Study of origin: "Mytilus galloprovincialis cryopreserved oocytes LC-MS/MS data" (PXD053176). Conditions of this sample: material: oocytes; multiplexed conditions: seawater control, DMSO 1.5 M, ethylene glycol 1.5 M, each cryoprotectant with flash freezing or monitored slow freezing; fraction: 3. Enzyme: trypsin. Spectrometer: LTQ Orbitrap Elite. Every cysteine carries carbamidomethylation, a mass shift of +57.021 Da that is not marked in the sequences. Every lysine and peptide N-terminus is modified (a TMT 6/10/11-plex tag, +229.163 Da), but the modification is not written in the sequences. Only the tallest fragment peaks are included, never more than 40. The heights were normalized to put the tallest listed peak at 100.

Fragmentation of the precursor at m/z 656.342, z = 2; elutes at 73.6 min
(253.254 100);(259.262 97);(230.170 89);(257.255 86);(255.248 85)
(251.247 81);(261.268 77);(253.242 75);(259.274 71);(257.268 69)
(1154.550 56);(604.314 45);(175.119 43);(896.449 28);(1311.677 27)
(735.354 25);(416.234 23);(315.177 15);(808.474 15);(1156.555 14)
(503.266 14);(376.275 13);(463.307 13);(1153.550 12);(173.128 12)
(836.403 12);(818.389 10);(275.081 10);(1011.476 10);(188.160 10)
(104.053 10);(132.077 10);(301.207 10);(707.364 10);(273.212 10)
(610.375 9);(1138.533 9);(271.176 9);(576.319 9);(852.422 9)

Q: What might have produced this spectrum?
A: ADSTMTTSLR (99%)

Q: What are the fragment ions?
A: 104.053 immonium M | 175.119 y1 | 230.170 whole tag | 271.176 y2-17 | 273.212 a1 | 301.207 b1 | 416.234 b2 | 503.266 b3 | 576.319 a4 | 604.314 b4 | 707.364 a5 | 735.354 b5 | 818.389 b6-18 | 836.403 b6 | 896.449 y8 | 1011.476 y9 | 1311.677 precursor

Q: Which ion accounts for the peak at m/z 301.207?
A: The ion at m/z 301.207 is b1, corresponding to the first residue (A), charge 1+.

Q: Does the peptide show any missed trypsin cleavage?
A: Missed sites: 0.

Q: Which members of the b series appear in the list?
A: b1, b2, b3, b4, b5 and b6.

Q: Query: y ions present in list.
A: y1, y8 and y9.